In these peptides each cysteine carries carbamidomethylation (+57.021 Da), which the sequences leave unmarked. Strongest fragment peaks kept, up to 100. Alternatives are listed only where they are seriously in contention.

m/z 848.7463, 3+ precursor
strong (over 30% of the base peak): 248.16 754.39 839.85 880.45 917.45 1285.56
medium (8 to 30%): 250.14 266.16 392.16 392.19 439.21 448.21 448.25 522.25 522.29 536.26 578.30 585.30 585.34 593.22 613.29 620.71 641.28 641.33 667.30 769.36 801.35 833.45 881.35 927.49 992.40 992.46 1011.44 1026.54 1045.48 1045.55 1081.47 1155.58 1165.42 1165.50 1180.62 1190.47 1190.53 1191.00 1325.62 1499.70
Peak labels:
internal VHAM	439.21
y4	448.25
y11²⁺	578.30
b7	754.39
b8	917.45
y10	1026.54
y11	1155.58
y14	1499.70
Best hit: HIDGAFIYQNETEVGEGVHAMVK
P(correct): 90%
Elemental formula: C112H170N30O36S; Matched intensity: 23%; Cleavages seen: 6 of 22; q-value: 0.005; Measured neutral mass: 2543.217 Da; Residues whose order the peaks leave open: H1-I7, N10-T12, V14-H19, A20-K23

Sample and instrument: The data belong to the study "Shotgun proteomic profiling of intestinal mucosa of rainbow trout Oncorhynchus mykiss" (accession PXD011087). Species sampled: Oncorhynchus mykiss. The sample was digested using trypsin. Instrument = TripleTOF 5600.